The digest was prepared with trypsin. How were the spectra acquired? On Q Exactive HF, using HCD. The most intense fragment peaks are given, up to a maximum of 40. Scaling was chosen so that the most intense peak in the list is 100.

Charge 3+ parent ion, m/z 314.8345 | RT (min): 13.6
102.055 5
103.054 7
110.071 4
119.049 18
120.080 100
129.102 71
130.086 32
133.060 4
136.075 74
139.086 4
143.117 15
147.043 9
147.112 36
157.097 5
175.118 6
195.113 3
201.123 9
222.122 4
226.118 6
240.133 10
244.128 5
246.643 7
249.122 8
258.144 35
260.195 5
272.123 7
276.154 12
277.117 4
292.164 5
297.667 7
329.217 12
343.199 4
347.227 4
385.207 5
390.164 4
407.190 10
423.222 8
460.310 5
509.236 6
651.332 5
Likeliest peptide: YKDLFEK
Probability correct: 99%
Modified residues: none
Chemical formula: C45H67N9O13
Precursor error: -4.4 ppm
Explained intensity: 72%
Backbone bonds with an ion: 5 of 6
Measured neutral mass: 941.482 Da
Order not fixed by the main ion series: Y1-K2
Fragment assignments: y1 = 147.11 | y2 = 276.15 | y3 = 423.22 | y5 = 651.33 | b2 = 292.16 | b3 = 407.19 | y1-H2O = 129.10 | y1-NH3 = 130.09 | y2-H2O = 258.14 | b3-NH3 = 390.16 | int. KD = 244.13 | int. FE-CO = 249.12 | int. FE = 277.12 | imm E = 102.06 | imm F = 120.08 | imm Y = 136.08